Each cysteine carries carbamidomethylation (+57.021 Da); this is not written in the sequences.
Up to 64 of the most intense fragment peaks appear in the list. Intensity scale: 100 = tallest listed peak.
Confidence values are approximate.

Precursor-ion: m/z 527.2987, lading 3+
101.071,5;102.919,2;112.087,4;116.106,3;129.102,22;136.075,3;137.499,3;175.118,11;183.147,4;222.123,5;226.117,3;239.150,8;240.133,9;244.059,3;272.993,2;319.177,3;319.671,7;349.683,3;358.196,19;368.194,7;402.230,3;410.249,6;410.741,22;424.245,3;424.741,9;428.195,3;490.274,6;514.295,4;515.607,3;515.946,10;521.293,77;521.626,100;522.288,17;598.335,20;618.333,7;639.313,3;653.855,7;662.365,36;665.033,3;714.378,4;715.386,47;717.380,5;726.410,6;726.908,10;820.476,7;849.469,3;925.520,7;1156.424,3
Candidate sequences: {"QKQNRPIPQW[+15.9949]IR": 0.75, "another sequence or form": 0.25}
Measured neutral mass: 1578.874 Da
Marked peaks: y1 (175.12), y3 (490.27), y4 (618.33), y5 (715.39), y5++ (358.20), y7 (925.52), y9++ (598.34), y10++ (662.37), y11++ (726.41), y5-NH3++ (349.68), y10-NH3++ (653.86), b2-H2O (239.15), b2-NH3 (240.13), b3-NH3 (368.19), b5-H2O++ (319.18), b5-NH3++ (319.67), b7-H2O++ (424.25), b7-NH3++ (424.74), a1 (101.07), prec-H2O+++ (521.29), prec-NH3+++ (521.63), int(PQ) (226.12), R-NH3 immonium (112.09), y11++ M+1 (726.91)

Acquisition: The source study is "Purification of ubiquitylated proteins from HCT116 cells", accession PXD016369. The analysed material came from Homo sapiens. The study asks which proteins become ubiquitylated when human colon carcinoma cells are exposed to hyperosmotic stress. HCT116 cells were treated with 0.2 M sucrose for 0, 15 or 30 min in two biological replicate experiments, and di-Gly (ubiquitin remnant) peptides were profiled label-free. The sample: strain: HCT116; material: cells; health: colon carcinoma; treatment: untreated; dose: 0 M; time: 0 min; extract: di-Gly peptide enrichment of TUBE-captured ubiquitylated proteins. Proteins were digested with trypsin. Mass spectrometer: Q Exactive.